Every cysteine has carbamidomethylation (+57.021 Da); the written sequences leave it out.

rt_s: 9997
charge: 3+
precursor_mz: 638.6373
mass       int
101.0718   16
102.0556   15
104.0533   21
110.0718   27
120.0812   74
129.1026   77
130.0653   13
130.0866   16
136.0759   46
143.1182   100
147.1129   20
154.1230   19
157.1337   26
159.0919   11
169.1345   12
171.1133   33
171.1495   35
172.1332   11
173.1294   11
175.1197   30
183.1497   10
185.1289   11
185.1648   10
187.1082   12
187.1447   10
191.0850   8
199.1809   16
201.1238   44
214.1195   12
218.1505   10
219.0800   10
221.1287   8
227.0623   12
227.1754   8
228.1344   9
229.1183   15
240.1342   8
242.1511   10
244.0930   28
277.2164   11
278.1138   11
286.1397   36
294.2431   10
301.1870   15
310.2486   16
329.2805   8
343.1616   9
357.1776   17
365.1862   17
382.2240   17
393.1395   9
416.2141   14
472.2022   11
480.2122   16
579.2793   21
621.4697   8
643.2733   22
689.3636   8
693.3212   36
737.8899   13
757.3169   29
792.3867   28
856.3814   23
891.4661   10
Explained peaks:
- a2+, 143.1182
- y1-H2O+, 129.1026
- Y immonium, 136.0759
- y2-NH3+, 201.1238
- b3+, 286.1397
- y6-CH4SO+, 693.3212
- b2+, 171.1133
- y6+, 757.3169
- y7-CH4SO+, 792.3867
- y7+, 856.3814
- y5+, 643.2733
- y5-CH4SO+, 579.2793
- M immonium, 104.0533
- y1+, 147.1129
- internal DIQ, 357.1776
- y3+, 365.1862
- y4+, 480.2122
- Q immonium, 101.0718
- y1-NH3+, 130.0866
- y3-CH4SO+, 301.1870
- y4-CH4SO+, 416.2141
- internal DIQD, 472.2022
- y2+, 218.1505
- internal QDV, 343.1616
- internal NYD, 393.1395
Assignment: GIDIQDVSMVVNYDM(ox)AK [99%]
Modifications: oxidation on M15; Precursor mass error: -0.5 ppm; Intensity explained: 54%; Bonds covered: 9 of 16; Protein match: Probable ATP-dependent RNA helicase DDX23 (DDX23, Q9BUQ8); Residues: 727-743; Neutral mass: 1912.890 Da

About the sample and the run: Organism(s): Homo sapiens. The study maps proteome changes in primary human peripheral blood mononuclear cells upon inflammatory stimulation and the counter-regulation by dexamethasone. This dataset holds the nuclear protein fraction of inflammation-stimulated cells from three donors, each split into four parts measured in duplicate. Peptides were produced with trypsin as the protease. Ion dissociation was performed by HCD.